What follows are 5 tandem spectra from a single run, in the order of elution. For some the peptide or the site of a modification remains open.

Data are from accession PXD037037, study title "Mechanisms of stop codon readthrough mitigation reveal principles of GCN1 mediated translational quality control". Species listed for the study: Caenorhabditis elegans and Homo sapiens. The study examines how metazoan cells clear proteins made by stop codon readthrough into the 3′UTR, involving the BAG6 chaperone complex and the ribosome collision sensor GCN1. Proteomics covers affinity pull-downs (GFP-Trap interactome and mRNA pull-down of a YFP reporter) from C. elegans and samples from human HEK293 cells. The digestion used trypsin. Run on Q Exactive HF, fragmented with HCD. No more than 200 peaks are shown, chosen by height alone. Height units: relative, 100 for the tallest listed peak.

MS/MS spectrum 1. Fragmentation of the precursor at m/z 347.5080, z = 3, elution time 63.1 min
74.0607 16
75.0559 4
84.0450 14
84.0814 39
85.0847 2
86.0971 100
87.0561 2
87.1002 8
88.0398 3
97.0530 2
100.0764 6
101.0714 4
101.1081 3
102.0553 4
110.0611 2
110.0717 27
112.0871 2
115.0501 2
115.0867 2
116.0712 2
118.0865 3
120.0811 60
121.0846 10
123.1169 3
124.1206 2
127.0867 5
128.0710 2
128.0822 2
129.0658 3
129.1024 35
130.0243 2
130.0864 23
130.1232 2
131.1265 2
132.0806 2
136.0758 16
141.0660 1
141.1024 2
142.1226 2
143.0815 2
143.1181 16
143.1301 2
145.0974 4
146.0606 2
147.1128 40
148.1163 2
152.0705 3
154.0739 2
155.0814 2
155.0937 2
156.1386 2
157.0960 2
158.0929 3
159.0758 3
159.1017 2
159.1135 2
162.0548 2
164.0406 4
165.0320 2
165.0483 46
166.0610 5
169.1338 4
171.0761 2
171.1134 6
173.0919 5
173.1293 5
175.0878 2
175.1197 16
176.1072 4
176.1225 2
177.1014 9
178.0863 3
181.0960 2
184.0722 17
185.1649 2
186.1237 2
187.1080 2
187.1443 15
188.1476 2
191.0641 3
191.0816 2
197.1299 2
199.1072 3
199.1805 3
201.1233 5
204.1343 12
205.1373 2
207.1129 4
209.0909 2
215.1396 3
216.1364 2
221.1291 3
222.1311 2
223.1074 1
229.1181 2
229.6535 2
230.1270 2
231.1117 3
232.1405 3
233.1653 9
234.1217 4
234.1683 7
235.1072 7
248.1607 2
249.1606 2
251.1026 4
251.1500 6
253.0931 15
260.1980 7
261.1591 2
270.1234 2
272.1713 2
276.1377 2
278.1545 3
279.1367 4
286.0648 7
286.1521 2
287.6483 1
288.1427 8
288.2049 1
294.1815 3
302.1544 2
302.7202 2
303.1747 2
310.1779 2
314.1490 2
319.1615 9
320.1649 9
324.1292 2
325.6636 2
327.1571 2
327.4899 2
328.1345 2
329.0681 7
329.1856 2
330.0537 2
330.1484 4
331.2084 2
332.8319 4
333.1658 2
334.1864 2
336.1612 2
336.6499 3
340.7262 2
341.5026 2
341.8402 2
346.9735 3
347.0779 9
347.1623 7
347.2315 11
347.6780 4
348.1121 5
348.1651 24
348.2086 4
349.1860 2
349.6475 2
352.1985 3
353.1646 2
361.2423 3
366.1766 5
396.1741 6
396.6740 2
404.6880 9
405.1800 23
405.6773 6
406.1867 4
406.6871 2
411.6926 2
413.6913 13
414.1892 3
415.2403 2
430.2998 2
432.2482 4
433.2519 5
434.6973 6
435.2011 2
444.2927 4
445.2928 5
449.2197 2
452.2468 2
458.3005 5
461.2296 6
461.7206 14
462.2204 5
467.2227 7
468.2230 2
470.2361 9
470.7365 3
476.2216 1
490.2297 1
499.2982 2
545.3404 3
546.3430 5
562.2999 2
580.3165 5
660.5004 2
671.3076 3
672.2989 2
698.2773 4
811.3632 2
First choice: unknown

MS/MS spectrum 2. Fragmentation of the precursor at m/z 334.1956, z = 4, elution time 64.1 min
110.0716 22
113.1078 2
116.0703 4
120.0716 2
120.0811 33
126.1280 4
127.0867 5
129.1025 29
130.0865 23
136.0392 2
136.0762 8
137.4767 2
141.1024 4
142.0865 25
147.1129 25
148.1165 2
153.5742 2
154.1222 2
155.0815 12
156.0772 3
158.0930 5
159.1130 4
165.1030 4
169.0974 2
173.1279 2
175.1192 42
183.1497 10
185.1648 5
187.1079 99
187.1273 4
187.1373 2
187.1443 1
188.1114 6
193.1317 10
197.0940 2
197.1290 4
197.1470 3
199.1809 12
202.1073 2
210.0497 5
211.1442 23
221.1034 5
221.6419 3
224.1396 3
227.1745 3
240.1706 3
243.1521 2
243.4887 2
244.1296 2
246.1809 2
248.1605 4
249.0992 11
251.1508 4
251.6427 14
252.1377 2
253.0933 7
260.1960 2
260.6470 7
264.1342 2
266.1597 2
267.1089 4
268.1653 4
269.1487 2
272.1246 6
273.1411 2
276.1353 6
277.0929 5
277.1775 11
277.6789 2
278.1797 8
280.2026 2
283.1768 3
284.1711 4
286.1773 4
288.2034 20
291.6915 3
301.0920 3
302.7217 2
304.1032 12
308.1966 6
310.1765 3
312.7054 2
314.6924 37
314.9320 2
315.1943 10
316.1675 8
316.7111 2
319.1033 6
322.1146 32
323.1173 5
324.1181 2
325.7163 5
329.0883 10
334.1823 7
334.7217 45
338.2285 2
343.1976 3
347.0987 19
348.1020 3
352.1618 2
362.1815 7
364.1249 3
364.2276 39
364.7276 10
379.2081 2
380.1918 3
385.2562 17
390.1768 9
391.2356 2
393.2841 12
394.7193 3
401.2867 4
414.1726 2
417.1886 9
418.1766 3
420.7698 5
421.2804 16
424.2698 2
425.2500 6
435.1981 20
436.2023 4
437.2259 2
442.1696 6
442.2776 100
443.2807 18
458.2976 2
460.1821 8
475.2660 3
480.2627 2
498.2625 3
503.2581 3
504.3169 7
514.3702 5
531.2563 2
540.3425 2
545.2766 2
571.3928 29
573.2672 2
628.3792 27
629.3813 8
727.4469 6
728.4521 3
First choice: NEHLIVK(+58.01)GPIR - favoured
Fragment ions:
ion	m/z
immonium H	110.07
y1-NH3	158.09
y1	175.12
y3++	193.13
y4++	221.64
y6+++	243.15
y6+++ M+1	243.49
GPI internal	268.17
y2	288.20
y5++	314.69
y5++ M+1	315.19
VK(+58.01)G internal	343.20
EHL-H2O internal	362.18
b3-NH3	364.12
y6++	364.23
y6++ M+1	364.73
EHL internal	380.19
y3	385.26
y7++	420.77
y4-H2O	424.27
y4-NH3	425.25
y4	442.28
y4 M+1	443.28
y5	628.38
y5 M+1	629.38
y6	727.45
y6 M+1	728.45

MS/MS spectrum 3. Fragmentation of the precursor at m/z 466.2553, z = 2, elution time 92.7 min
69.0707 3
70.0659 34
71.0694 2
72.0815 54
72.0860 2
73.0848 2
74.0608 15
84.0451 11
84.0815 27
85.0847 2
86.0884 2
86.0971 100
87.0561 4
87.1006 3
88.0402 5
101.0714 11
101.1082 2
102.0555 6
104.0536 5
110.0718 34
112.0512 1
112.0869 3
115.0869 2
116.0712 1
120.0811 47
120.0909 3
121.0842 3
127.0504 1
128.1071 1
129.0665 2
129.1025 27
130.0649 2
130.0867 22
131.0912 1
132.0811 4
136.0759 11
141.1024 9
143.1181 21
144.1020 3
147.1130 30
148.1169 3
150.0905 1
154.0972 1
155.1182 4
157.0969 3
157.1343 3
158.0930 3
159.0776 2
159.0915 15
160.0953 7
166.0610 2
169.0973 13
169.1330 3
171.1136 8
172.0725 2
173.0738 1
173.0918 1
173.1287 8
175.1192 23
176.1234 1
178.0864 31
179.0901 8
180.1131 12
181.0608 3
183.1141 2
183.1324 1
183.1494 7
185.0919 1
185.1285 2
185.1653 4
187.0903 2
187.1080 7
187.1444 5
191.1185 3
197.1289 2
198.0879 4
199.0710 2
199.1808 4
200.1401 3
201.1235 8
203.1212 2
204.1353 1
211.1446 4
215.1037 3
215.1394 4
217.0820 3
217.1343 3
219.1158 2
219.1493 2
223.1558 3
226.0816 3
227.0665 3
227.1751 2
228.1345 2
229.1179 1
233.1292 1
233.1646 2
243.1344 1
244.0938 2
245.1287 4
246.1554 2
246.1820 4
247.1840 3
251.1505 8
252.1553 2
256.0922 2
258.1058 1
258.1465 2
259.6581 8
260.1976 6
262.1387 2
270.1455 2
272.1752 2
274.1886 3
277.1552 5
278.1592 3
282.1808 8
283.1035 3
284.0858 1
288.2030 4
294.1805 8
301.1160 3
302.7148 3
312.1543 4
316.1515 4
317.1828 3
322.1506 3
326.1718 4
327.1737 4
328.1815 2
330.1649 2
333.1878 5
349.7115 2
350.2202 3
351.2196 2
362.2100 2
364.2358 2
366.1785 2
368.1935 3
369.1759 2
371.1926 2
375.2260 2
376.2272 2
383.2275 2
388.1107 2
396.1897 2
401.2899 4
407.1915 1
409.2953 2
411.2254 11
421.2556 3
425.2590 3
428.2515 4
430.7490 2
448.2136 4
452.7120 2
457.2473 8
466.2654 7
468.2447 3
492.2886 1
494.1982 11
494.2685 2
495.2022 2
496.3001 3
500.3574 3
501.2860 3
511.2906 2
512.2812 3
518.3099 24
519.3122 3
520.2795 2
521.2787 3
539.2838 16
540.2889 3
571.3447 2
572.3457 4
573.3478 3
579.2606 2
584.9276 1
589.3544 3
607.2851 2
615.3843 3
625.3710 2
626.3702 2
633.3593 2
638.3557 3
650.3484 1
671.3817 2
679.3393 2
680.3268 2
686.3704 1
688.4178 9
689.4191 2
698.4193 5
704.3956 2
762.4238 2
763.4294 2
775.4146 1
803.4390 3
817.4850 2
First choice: QN(+0.98)GLPFVR - probable
Fragment ions:
ion	m/z
immonium P	70.07
immonium P M+1	71.07
immonium V	72.08
immonium V M+1	73.08
immonium Q-NH3	84.05
immonium L/I	86.10
immonium L/I M+1	87.10
a1	101.07
immonium R-NH3	112.09
immonium F	120.08
immonium F M+1	121.08
y1-NH3	158.09
y1	175.12
y1 M+1	176.12
b2-H2O	226.08
b2-NH3	227.07
b2	244.09
y4++	259.66
y2	274.19
b3-H2O	283.10
b3-NH3	284.09
b3	301.12
b4-H2O	396.19
y3	421.26
precursor-H2O++	457.25
y4-NH3	501.29
y4	518.31
y4 M+1	519.31
y6-NH3	671.38
y6	688.42
y6 M+1	689.42
y7	803.44

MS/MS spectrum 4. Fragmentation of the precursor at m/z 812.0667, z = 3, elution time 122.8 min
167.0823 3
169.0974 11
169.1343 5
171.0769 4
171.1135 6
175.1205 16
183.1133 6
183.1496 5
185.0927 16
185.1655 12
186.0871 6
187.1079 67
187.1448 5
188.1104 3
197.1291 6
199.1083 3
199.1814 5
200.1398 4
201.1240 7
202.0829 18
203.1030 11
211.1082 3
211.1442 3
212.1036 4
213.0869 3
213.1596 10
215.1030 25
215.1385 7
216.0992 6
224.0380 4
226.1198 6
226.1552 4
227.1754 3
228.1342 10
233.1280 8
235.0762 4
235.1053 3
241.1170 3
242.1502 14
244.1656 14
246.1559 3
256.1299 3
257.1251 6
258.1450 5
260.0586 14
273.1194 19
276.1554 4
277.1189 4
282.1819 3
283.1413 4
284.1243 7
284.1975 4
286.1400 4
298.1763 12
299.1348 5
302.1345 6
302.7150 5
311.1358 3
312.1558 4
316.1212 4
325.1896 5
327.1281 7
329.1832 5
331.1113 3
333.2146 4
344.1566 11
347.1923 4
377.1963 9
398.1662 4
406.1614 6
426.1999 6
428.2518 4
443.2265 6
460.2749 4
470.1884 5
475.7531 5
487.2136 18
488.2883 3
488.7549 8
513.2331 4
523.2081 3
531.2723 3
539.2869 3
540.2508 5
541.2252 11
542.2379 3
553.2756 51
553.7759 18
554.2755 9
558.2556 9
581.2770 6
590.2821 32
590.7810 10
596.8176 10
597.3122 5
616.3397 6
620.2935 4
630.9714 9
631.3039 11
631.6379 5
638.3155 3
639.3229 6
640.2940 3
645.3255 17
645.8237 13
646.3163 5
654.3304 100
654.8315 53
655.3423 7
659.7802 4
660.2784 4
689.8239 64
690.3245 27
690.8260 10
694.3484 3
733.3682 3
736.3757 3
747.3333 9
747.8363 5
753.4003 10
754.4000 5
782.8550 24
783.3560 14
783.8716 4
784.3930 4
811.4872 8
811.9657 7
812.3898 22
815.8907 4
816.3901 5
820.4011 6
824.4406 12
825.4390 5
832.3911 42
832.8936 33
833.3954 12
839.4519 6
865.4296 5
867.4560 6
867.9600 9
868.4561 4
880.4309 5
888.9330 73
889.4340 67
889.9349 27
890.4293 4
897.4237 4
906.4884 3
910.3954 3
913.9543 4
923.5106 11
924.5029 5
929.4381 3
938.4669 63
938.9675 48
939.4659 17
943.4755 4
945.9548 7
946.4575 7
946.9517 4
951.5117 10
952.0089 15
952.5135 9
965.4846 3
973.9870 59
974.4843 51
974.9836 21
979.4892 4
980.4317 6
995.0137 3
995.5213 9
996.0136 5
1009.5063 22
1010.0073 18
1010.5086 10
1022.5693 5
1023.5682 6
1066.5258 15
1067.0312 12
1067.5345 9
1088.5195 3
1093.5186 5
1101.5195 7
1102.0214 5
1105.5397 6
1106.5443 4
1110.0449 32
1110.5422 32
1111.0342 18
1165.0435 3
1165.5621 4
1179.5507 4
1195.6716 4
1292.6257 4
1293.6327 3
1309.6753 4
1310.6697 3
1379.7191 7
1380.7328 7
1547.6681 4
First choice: DVSNAAVIVADSADERSLNEMAR picked at isotope +1 - secure
Fragment ions:
ion	m/z
AV internal	171.11
y1	175.12
SL-H2O internal	183.11
VI-CO internal	185.17
NA internal	186.09
a2	187.11
a2 M+1	188.11
LN-CO internal	200.14
SL internal	201.12
SN internal	202.08
VI internal	213.16
b2	215.10
LN internal	228.13
AAV internal	242.15
y2	246.16
NAA internal	257.13
SNA internal	273.12
b3-H2O	284.12
AVI internal	284.20
VAD internal	286.14
b3	302.13
SNAA internal	344.16
y3	377.20
b4-H2O	398.17
b5-NH3	470.19
b5	487.21
y8++	488.75
b6-NH3	541.23
y9++	553.28
y9++ M+1	553.78
y9++ M+2	554.28
b6	558.26
b7-NH3	640.29
y11++	646.32
y12++	689.82
y12++ M+1	690.32
y12++ M+2	690.83
y6	733.37
y13++	747.33
y13++ M+1	747.84
y14++	782.86
y14++ M+1	783.36
y7	820.40
y15++	832.39
y15++ M+1	832.89
y15++ M+2	833.40
y16++	888.93
y16++ M+1	889.43
y16++ M+2	889.93
y16++ M+3	890.43
y17++	938.47
y17++ M+1	938.97
y17++ M+2	939.47
y18++	973.99
y18++ M+1	974.48
y18++ M+2	974.98
y19++	1009.51
y19++ M+1	1010.01
y19++ M+2	1010.51
y20++	1066.53
y20++ M+1	1067.03
y20++ M+2	1067.53
y9-NH3	1088.52
y21-NH3++	1101.52
y21-NH3++ M+1	1102.02
y9	1105.54
y9 M+1	1106.54
y21++	1110.04
y21++ M+1	1110.54
y21++ M+2	1111.03
y14-NH3	1547.67

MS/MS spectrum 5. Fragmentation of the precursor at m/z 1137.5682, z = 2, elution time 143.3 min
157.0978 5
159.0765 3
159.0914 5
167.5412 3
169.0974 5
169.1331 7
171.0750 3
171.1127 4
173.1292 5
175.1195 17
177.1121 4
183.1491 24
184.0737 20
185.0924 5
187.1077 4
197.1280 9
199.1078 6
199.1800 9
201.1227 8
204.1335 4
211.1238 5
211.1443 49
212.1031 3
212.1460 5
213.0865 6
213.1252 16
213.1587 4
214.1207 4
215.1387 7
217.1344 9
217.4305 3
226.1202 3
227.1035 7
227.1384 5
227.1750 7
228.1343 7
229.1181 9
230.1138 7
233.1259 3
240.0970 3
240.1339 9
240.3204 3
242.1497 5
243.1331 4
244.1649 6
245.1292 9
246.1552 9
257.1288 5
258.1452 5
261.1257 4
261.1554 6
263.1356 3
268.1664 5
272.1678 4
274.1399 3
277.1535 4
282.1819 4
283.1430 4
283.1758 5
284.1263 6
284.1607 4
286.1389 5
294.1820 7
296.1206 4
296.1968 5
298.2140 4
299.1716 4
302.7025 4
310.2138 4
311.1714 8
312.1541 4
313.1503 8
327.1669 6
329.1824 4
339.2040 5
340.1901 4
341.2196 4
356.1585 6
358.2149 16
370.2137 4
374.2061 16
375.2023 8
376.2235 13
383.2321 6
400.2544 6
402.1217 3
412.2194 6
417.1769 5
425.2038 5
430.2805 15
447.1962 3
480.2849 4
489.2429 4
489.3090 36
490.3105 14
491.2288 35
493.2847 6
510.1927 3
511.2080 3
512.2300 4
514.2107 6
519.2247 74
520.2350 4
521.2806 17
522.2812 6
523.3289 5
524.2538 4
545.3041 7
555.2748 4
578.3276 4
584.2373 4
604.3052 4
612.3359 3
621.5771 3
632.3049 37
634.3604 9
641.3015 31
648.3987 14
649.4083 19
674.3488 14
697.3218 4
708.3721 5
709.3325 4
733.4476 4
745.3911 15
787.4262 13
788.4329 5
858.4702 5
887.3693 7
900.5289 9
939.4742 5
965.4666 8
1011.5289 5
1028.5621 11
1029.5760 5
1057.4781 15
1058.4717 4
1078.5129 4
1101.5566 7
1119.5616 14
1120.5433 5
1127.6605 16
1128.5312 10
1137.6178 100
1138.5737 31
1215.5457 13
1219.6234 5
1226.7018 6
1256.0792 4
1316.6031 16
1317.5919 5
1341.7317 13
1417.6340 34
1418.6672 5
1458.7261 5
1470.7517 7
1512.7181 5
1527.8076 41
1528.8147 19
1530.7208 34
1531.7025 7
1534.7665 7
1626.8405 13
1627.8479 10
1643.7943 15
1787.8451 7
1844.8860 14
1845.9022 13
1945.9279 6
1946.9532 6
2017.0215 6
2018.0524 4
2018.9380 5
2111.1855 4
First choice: no peptide assigned